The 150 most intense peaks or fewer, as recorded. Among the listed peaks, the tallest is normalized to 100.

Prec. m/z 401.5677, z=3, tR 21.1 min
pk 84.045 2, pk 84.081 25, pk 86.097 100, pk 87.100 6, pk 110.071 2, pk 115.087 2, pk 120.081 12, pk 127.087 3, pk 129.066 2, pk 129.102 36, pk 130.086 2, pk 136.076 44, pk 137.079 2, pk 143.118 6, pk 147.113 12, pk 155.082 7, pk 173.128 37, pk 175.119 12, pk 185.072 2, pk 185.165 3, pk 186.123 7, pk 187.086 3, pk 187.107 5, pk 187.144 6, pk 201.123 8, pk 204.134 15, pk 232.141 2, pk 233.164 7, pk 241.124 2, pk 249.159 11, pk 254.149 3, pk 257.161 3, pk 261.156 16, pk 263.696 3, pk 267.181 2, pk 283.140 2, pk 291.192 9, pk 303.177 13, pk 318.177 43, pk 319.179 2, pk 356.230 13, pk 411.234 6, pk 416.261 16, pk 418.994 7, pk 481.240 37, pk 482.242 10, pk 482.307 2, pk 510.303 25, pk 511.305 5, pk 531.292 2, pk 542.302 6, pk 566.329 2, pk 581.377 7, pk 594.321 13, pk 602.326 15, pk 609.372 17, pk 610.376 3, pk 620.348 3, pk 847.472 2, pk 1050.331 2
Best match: AGKVPGVLYGGGK
Certainty: 99%
Modifications: none
Chemical formula: C55H91N15O15
Precursor mass error: -0.5 ppm
Backbone bonds with an ion: 11 of 12
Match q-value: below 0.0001
Protein: Large ribosomal subunit protein bL25 (rplY, B8GZU9)
Residues: 25-37
Protein's organism: Caulobacter vibrioides
Measured neutral mass: 1201.681 Da
Order taken from the database: P5-G6
Ions assigned:
ion	m/z
y1	147.113
y2	204.134
y3	261.156
y4	318.177
y5	481.240
y5^2	241.124
y6	594.321
y9	847.472
y12^2	566.329
b2	129.066
b3	257.161
b4	356.230
b6	510.303
b7	609.372
y1-H2O	129.102
y1-NH3	130.086
y2-H2O	186.123
y2-NH3	187.107
b3-H2O^2	120.081
a6	482.307
a7	581.377
internal-PG-CO	127.087
internal-PG	155.082
internal-VPG	254.149
imm K-NH3	84.081
imm L/I	86.097
imm Y	136.076
imm L/I iso1	87.100
imm Y iso1	137.079
y4 iso1	319.179
y5 iso1	482.242
b6 iso1	511.305
b7 iso1	610.376

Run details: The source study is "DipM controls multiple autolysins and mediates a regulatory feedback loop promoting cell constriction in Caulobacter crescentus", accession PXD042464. The biological source of the sample is Caulobacter vibrioides. Experimental condition: strain: NA1000 derivative; material: cells; extract: anti-FLAG co-immunoprecipitation after formaldehyde crosslinking. Digestion was done with trypsin. Instrument = Q Exactive Plus; fragmentation = HCD.